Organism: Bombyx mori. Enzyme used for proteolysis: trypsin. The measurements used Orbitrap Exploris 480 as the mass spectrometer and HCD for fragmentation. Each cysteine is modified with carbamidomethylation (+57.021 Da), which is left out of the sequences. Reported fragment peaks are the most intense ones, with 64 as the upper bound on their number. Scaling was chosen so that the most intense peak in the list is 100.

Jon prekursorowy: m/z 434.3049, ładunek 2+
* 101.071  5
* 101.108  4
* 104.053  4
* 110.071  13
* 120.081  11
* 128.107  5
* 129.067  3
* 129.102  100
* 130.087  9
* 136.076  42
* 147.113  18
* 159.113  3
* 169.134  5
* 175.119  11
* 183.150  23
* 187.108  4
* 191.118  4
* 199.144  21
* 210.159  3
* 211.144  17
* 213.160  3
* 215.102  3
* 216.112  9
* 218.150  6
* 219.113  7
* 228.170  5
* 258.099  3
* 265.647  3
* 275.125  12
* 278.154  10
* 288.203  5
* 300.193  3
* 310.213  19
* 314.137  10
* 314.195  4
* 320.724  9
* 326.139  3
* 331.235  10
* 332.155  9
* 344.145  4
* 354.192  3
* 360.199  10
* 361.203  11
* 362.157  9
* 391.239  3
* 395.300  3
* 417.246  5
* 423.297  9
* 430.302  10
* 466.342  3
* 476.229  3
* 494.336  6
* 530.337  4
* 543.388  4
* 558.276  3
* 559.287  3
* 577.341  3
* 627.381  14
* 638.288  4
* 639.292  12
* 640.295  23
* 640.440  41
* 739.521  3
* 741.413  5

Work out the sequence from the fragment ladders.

Neutral precursor mass: 866.595 Da, from m/z 434.3049 at charge 2+.

y series read C-terminus first; origin at water plus a proton (19.018):
y1 147.113: +128.095 = K
y2 218.150: +71.037 = A
y3 331.235: +113.085 = L/I
y4 430.302: +99.067 = V
y5 543.388: +113.086 = L/I
y6 640.440: +97.052 = P
Intact peptide (MH+) less the final y ion: 227.16 = a mass that would fit K + V

Together the steps give <227.16>PLVLAK, with each open stretch written as its mass. Any L could be I.

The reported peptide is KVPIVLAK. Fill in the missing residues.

227.16: KV, 227.163 by calculation
The whole peptide comes to 866.595 Da, against 866.595 measured.

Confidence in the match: 99%
Matched peaks:
* 101.108 = a1
* 129.102 = y1-H2O
* 130.087 = y1-NH3
* 147.113 = y1
* 210.159 = b2-H2O
* 211.144 = b2-NH3
* 218.150 = y2
* 228.170 = b2
* 310.213 = int(VPI)
* 320.724 = y6++
* 331.235 = y3
* 423.297 = int(PIVL)
* 430.302 = y4
* 494.336 = int(PIVLA)
* 543.388 = y5
* 640.440 = y6
Likely co-fragmented peptide: HHSPVYSVIMK [z=3] - b2 275.125, y2 278.154, b3 362.157, y3 391.239, b5 558.276, y5 577.341